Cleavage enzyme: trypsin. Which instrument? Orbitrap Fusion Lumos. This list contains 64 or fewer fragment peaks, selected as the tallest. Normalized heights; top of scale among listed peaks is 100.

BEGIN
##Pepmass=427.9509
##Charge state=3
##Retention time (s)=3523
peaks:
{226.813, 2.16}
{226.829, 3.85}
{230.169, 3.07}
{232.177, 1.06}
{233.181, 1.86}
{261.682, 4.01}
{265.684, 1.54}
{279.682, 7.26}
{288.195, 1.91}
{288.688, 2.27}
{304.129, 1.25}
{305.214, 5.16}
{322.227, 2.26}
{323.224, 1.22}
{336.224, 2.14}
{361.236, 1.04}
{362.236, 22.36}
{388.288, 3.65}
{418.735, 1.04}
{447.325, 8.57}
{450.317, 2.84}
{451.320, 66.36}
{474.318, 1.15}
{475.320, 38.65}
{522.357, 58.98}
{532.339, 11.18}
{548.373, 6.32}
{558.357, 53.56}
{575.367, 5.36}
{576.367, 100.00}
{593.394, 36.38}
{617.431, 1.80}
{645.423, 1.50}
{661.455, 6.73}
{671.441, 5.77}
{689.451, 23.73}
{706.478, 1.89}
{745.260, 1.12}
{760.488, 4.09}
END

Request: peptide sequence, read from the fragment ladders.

For precursor m/z 427.9509 and charge 3+: neutral mass 1280.831 Da.

y series, read from the C-terminus, starting from water plus a proton (19.018):
y1 451.320: +432.302 = K(+304.21)
y2 522.357: +71.037 = A
y3 593.394: +71.037 = A
y4 706.478: +113.084 = L/I
Remainder from the last y ion to MH+: 575.36 = a gap that this step does not resolve

Reading the b ions from the N-terminus, with a proton (1.007) as the start:
b1 362.236: +361.229 = G with the terminal +304.21
b2 475.320: +113.084 = L/I
b3 576.367: +101.047 = T
b4 689.451: +113.084 = L/I
b5 760.488: +71.037 = A
MH+ minus water minus the last b ion: 503.34 = perhaps A + K(+304.21) (order unknown)

With a calculated mass of 1280.831 Da, (tmtpro)-GITIAAK(tmtpro) is the matched peptide. The masses do not tell L from I, so that choice is not read from the ladders.

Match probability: 0.98
Annotation: 451.320 [y1 +K(tmtpro)] | 522.357 [y2 +A] | 261.682 [y2 2+] | 593.394 [y3 +A] | 706.478 [y4 +I] | 362.236 [b1 +(tmtpro)-G] | 475.320 [b2 +I] | 576.367 [b3 +T] | 689.451 [b4 +I] | 760.488 [b5 +A] | 288.688 [y3-NH3 2+] | 558.357 [b3-H2O] | 671.441 [b4-H2O] | 447.325 [a2] | 548.373 [a3] | 661.455 [a4] | 305.214 [tag ion]